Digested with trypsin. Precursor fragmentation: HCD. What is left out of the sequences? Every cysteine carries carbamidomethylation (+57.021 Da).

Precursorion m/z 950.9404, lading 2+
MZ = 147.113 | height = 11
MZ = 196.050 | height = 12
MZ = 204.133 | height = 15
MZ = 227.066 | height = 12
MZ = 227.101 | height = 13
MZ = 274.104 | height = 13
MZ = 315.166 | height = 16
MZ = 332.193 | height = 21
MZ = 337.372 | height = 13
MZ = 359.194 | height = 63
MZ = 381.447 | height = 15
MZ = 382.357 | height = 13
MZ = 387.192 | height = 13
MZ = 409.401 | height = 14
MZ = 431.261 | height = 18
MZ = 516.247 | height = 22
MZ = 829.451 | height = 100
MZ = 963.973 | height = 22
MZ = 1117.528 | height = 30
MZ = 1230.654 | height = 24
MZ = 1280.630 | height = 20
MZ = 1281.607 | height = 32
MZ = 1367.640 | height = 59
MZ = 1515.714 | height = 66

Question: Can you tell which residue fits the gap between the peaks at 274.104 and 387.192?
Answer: Delta = 113.088; match: leucine or isoleucine (L/I) (residue mass 113.084).

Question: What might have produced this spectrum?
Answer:
- TDGIFSYQCPETAVQGK	0.99

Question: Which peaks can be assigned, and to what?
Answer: 147.113 [y1], 204.133 [y2], 227.101 [PE internal], 274.104 [b3], 315.166 [y3-17], 332.193 [y3], 359.194 [a4], 387.192 [b4], 431.261 [y4], 516.247 [b5-18], 829.451 [y8], 1117.528 [y10], 1367.640 [y12]

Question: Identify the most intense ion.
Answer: The annotation at m/z 829.451 is y8, which stands for the last 8 residues (PETAVQGK), charge 1+.